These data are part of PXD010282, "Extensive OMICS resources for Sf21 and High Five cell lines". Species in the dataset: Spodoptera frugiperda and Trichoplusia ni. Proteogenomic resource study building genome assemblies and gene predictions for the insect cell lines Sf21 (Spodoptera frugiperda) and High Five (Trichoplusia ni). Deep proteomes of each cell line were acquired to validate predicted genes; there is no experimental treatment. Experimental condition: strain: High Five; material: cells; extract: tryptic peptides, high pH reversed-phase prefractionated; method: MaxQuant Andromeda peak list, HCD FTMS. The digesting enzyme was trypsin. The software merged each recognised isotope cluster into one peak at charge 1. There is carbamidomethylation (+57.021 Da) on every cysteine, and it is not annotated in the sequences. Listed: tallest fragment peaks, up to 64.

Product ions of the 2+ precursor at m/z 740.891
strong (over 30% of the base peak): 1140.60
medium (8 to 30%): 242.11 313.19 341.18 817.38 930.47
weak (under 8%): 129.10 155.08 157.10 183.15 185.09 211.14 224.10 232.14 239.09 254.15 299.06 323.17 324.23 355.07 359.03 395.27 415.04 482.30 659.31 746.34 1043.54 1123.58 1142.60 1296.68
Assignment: SPGVPIIASPASGDGR, probability 99%
Mods: none
Formula: C63H105N19O22
Share of listed intensity explained: 92%
Source protein: Oxysterol-binding protein (LOC113508929, A0A7E5X5M7)
Residues: 82-97
Species: Trichoplusia ni
Residues whose order the peaks leave open: S1-P2, P10-D14, G15-R16
Assigned peaks:
155.08 internal-PG
157.10 a2
183.15 internal-PI-CO
185.09 b2
211.14 internal-PI
224.10 b3-H2O
232.14 y2
242.11 b3
254.15 internal-PGV
313.19 a4
323.17 b4-H2O
324.23 internal-PII
341.18 b4
395.27 internal-PIIA
482.30 internal-PIIAS
659.31 y7
746.34 y8
817.38 y9
930.47 y10
1043.54 y11
1123.58 y12-NH3
1140.60 y12
1296.68 y14